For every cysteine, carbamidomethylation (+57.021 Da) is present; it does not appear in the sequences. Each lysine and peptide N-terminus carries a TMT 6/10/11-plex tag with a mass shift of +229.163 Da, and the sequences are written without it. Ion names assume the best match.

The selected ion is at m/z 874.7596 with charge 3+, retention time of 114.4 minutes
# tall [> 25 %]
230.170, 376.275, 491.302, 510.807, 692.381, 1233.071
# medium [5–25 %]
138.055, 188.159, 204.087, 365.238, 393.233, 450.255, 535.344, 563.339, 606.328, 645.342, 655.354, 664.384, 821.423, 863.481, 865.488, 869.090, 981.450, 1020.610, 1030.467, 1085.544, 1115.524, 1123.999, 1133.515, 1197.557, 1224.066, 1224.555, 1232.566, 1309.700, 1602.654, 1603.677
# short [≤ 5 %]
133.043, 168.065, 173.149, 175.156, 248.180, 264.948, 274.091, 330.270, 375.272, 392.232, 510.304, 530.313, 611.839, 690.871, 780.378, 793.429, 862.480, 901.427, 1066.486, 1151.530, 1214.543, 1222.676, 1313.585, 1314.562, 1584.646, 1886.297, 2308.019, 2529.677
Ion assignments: [(376.275, "y1"), (491.302, "y2"), (606.328, "y3"), (1020.610, "y5"), (510.807, "y5++"), (1222.676, "y7"), (611.839, "y7++"), (1309.700, "y8"), (655.354, "y8++"), (690.871, "y9++"), (901.427, "y12++"), (1030.467, "y14++"), (1115.524, "y16++"), (393.233, "b1"), (450.255, "b2"), (563.339, "b3"), (692.381, "b4"), (821.423, "b5"), (981.450, "b6"), (1602.654, "b12"), (1066.486, "b15++"), (1123.999, "b16++"), (1584.646, "b12-H2O"), (365.238, "a1"), (535.344, "a3"), (664.384, "a4"), (793.429, "a5"), (869.090, "parent-NH3+++"), (530.313, "internal DGK"), (645.342, "internal DGKD"), (133.043, "imm C(cam)"), (230.170, "whole tag")]
Peptide: YGLEECTCASSDGKDDK
Confidence: 0.99
Modifications: only the fixed ones; Elemental formula: C100[13C]12H179N24[15N]3O40S2; Error: +0.5 ppm; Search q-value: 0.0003; Protein: Disintegrin and metalloproteinase domain-containing protein 10 (ADAM10, O14672); Measured neutral mass: 2621.257 Da; Residues whose order the peaks leave open: T7-C8, S11-D12, G13-K14

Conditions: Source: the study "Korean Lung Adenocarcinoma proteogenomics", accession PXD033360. Material from Homo sapiens was analysed. Experimental condition: material: lung tissue; clinical group: never-smoker lung adenocarcinoma without EGFR or ALK alteration; extract: tryptic peptides, high-pH reversed-phase fraction, global proteome; fraction: 23. Proteins were subjected to digestion with trypsin. MS instrument: Q Exactive | fragmentation: HCD.